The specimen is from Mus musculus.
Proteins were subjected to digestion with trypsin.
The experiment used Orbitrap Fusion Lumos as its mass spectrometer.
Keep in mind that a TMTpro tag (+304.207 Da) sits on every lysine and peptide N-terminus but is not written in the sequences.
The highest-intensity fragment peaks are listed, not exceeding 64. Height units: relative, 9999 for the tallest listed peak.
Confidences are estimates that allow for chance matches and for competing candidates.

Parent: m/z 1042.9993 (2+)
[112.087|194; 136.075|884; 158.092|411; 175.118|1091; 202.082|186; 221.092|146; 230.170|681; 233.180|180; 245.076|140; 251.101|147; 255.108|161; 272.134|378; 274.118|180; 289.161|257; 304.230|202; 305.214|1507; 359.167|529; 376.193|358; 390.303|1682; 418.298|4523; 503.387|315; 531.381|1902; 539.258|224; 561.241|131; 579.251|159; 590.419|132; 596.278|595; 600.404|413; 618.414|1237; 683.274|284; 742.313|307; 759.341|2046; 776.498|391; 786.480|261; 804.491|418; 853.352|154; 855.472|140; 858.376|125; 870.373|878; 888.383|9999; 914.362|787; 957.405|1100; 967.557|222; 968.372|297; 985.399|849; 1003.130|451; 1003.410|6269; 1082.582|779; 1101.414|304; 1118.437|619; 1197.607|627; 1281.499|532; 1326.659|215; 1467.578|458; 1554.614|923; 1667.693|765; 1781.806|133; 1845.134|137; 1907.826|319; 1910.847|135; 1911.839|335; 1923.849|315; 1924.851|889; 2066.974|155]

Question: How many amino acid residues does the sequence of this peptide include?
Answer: Length: 14 residues.

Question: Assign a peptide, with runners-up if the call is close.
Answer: LISWYDN[Deamidated]EYGYSNR - near certain

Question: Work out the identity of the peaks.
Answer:
y7: 888.383
y8: 1003.410
b1: 418.298
y6: 759.341
b2: 531.381
a1: 390.303
whole tag: 305.214
b3: 618.414
y1: 175.118
y12: 1554.614
Y immonium: 136.075
y7-H2O: 870.373
y8-H2O: 985.399
b6: 1082.582
y13: 1667.693
b7: 1197.607
y9: 1118.437
y5: 596.278
y10: 1281.499
y3-NH3: 359.167
y11: 1467.578
b4: 804.491
b3-H2O: 600.404
y1-NH3: 158.092
a4: 776.498
y2-NH3: 272.134
y3: 376.193
a2: 503.387
y6-NH3: 742.313
y9-NH3: 1101.414
b4-H2O: 786.480
y2: 289.161
y4: 539.258
b5: 967.557
b8: 1326.659
R-NH3 immonium: 112.087
SN internal: 202.082
SW internal: 274.118
y5-NH3: 579.251
YS internal: 251.101
YG internal: 221.092
N[Deamidated]E internal: 245.076
a3: 590.419